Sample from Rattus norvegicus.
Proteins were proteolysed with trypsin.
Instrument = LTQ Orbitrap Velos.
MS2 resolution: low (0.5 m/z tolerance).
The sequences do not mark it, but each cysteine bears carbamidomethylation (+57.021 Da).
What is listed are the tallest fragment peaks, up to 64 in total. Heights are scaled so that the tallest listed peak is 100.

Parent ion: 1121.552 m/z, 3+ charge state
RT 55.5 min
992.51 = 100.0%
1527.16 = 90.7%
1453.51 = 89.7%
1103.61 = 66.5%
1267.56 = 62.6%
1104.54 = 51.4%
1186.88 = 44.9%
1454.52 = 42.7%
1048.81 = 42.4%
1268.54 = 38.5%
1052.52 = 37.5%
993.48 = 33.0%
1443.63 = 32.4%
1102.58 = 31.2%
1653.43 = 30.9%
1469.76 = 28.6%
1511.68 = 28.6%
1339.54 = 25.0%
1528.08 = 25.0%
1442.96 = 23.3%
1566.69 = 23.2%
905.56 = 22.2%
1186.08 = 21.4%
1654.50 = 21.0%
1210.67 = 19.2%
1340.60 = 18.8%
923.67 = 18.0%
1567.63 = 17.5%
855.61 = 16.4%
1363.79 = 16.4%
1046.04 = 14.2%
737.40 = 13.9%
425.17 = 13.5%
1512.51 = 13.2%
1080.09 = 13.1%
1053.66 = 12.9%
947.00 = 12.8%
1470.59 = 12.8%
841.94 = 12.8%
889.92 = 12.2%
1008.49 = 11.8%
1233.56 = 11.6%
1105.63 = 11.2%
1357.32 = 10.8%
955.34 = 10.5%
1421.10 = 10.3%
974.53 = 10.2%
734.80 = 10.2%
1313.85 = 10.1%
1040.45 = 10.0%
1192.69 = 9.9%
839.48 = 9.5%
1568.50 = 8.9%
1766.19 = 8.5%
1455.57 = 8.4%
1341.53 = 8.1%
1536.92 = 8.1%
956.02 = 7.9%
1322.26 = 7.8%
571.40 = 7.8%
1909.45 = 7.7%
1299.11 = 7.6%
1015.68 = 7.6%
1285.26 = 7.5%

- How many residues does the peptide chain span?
  29 residues long.

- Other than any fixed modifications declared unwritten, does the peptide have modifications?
  Modifications to report: none.

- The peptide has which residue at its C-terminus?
  K, lysine.

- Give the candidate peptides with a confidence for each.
  NIIHGSDSVESAEKEISLWFQPEELVDYK, probability 99%

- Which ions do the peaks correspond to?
  425.17 = y(3), 734.80 = b(14)(2+), 737.40 = b(7), 855.61 = b(16)(2+), 889.92 = b(17)-18(2+), 955.34 = b(18)(2+), 992.51 = y(8), 993.48 = y(8) iso1, 1046.04 = y(27)(3+), 1048.81 = b(19)(2+), 1052.52 = b(10), 1053.66 = b(10) iso1, 1103.61 = y(18)-18(2+) or y(9)-17, 1186.08 = b(21)(2+), 1210.67 = b(12), 1267.56 = y(10), 1268.54 = y(10) iso1, 1299.11 = b(23)(2+), 1313.85 = y(22)(2+), 1339.54 = b(13), 1340.60 = b(13) iso1, 1363.79 = b(24)(2+), 1443.63 = y(25)(2+), 1453.51 = y(11), 1454.52 = y(11) iso1, 1469.76 = b(26)(2+), 1511.68 = y(26)(2+), 1527.16 = b(27)(2+), 1566.69 = y(12), 1567.63 = y(12) iso1, 1653.43 = y(13), 1654.50 = y(13) iso1

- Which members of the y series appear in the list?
  y3, y8, y10, y11, y12, y13, y22, y25, y26 and y27.